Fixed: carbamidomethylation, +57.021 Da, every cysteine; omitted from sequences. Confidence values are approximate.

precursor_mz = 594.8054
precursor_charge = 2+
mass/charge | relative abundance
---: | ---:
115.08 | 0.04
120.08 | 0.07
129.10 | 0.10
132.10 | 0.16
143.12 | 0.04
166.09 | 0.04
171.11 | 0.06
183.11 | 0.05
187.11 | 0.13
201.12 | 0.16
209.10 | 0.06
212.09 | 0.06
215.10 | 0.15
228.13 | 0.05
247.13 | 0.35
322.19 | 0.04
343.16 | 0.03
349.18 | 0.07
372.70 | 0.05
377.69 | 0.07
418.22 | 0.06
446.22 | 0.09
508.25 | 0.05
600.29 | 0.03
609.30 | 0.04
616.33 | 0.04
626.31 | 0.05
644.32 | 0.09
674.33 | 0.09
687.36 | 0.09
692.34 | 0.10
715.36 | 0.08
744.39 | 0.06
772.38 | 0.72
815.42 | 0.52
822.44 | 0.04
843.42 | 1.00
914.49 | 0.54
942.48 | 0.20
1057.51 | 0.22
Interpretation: ARSMPTAGAVDL
Reliability: 0.99
Monoisotopic mass: 1187.5969 Da
Mass error: -0.5 ppm
Matched intensity: 83%
Bond coverage: 7 of 11
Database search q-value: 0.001
Peak labels: 132.10 = y1 | 143.12 = int AV-CO | 171.11 = int AV | 187.11 = int VD-CO | 215.10 = int VD | 228.13 = int GAV | 247.13 = y2 | 343.16 = int GAVD | 349.18 = b7-H2O++ | 377.69 = b8-H2O++ | 418.22 = a4 | 446.22 = b4 | 616.33 = a6 | 626.31 = b6-H2O | 644.32 = b6 | 687.36 = a7 | 715.36 = b7 | 744.39 = a8 | 772.38 = b8 | 815.42 = a9 | 843.42 = b9 | 914.49 = a10 | 942.48 = b10 | 1057.51 = b11

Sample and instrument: Sample species: Caenorhabditis elegans. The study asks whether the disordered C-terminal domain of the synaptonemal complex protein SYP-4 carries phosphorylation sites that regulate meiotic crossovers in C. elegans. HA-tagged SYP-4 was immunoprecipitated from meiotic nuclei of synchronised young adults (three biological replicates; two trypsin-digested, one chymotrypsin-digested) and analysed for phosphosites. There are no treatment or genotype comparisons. Conditions of this sample: strain: syp-4::ha(ie29); gfp::cosa-1(meIs8); genotype: HA-tagged SYP-4, GFP-tagged COSA-1; material: meiotic nuclei from germline; time: young adult (48 hours after L1); medium: peptone-enriched nematode growth medium with E. coli OP50; treatment: bait: anti-HA antibody (SYP-4::HA); extract: anti-HA immunoprecipitation, in-gel digestion. Digestion enzyme: chymotrypsin.